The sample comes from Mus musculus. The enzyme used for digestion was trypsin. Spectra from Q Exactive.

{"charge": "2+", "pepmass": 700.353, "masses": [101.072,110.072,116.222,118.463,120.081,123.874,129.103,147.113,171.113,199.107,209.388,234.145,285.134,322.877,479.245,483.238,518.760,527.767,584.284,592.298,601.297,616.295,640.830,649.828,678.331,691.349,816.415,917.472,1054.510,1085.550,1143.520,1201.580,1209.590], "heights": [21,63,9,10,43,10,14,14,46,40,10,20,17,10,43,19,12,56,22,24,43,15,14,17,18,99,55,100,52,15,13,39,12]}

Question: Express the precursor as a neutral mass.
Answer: With 1.00728 as the proton mass, (m/z − 1.00728) × 2 = 1398.691 Da.

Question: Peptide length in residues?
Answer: Length: 13 residues.

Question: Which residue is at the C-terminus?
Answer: Lysine, i.e. K.

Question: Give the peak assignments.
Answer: [(147.113, "y1"), (234.145, "y2"), (479.245, "y5"), (616.295, "y6"), (816.415, "y8"), (917.472, "y9"), (1054.510, "y10"), (527.767, "y10++"), (1201.580, "y11"), (601.297, "y11++"), (649.828, "y12++"), (199.107, "b2"), (483.238, "b4"), (584.284, "b5"), (129.103, "y1-H2O"), (518.760, "y10-H2O++"), (592.298, "y11-H2O++"), (640.830, "y12-H2O++"), (171.113, "a2"), (691.349, "parent-H2O++"), (285.134, "int FH"), (110.072, "imm H"), (120.081, "imm F")]

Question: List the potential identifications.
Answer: TPFHTSLHSGTSK
ID confidence: confident
Lower-ranked matches: nothing close